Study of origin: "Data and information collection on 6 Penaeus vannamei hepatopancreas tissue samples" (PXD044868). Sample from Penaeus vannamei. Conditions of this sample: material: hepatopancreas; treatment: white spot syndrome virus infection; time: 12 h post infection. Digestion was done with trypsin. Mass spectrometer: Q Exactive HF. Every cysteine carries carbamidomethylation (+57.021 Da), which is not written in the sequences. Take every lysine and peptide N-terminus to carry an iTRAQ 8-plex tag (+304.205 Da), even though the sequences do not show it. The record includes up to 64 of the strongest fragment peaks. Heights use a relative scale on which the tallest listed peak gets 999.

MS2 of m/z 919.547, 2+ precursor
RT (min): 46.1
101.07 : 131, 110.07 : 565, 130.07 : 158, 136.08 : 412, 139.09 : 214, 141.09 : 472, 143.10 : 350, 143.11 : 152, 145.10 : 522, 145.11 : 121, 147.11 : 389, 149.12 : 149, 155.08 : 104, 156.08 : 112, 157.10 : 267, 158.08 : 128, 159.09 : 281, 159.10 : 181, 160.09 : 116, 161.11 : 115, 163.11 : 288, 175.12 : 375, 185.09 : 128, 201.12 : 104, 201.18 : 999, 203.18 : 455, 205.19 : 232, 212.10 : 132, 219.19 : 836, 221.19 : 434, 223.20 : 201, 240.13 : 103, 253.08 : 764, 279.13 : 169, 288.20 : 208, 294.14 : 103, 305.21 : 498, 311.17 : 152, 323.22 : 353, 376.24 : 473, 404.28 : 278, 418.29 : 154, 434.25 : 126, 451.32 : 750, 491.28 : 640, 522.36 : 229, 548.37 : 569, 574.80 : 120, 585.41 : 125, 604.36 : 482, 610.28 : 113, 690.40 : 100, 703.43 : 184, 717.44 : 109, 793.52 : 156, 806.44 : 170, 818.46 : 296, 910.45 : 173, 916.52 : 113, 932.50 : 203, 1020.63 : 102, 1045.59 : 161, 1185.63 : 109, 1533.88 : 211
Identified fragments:
mz,ion
451.32,y1
522.36,y2
793.52,y5
1020.63,y7
376.24,b1
491.28,b2
604.36,b3
703.43,b4
818.46,b5
932.50,b6
1045.59,b7
1185.63,b9-18
Best hit: ADLVN[Deamidated]NLGTIAK
Confidence: very strong, 99%
Chemical formula: C67[13C]14H140N20[15N]2O25 | Intensity explained: 21% | Cleavages seen: 9 of 11